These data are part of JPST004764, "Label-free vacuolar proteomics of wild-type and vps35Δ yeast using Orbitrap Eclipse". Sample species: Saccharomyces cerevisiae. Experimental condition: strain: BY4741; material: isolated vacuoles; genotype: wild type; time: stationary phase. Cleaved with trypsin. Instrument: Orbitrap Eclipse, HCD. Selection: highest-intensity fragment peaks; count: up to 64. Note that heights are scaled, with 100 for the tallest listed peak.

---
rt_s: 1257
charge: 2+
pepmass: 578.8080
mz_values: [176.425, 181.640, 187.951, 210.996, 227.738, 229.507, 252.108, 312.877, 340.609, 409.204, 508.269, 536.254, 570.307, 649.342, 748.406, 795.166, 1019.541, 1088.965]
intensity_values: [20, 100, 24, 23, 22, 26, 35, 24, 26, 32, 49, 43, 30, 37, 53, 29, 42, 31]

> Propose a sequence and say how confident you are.
HNANVIVFDK
Certainty: 99%
Other contenders: none found

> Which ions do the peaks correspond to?
ion	m/z
b2	252.11
y3	409.20
y4	508.27
b5	536.25
b6	649.34
b7	748.41
y9	1019.54

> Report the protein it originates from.
Dipeptidyl aminopeptidase B (DAP2, P18962), residues 794 to 803.

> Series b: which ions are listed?
b2, b5, b6 and b7.

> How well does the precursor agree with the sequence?
Calc. m/z 578.8091, error -1.9 ppm.